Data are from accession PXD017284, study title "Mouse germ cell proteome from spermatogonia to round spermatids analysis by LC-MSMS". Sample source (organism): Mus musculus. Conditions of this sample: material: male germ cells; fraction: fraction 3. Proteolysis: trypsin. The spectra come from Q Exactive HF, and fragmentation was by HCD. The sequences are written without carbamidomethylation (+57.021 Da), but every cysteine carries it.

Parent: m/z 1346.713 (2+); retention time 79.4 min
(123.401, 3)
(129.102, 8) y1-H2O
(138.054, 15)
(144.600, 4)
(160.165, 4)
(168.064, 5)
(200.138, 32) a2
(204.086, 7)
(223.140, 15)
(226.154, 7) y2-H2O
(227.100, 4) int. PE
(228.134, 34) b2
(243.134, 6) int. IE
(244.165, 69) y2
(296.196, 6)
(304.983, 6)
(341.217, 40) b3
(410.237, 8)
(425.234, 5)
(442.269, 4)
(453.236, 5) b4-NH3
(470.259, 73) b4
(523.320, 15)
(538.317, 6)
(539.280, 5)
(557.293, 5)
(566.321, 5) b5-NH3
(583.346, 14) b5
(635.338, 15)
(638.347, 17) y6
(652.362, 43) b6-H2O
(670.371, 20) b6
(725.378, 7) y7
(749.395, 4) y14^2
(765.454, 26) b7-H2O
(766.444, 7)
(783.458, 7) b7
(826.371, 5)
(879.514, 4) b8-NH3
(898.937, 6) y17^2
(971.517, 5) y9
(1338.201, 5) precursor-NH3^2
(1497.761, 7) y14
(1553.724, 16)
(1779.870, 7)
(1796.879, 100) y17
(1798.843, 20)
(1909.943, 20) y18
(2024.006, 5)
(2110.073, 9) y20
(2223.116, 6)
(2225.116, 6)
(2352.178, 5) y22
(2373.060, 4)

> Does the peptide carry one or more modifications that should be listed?
Negative.

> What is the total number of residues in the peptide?
Its length is 25 residues.

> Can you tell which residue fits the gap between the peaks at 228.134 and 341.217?
Spacing 113.083 -> leucine or isoleucine (L/I), residue mass 113.084.

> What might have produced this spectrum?
NLIELSLLPSDTGRPDVFSPAPEPK
Confidence in the match: 0.99
Close rivals: none close

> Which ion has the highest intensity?
At m/z 1796.879: y17, corresponding to the last 17 residues (PSDTGRPDVFSPAPEPK), charge 1+.

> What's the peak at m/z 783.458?
The signal at m/z 783.458 is annotated b7: the first 7 residues (NLIELSL), charge 1+.

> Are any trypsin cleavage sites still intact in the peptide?
There are none.

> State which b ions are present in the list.
b2, b3, b4, b5, b6 and b7.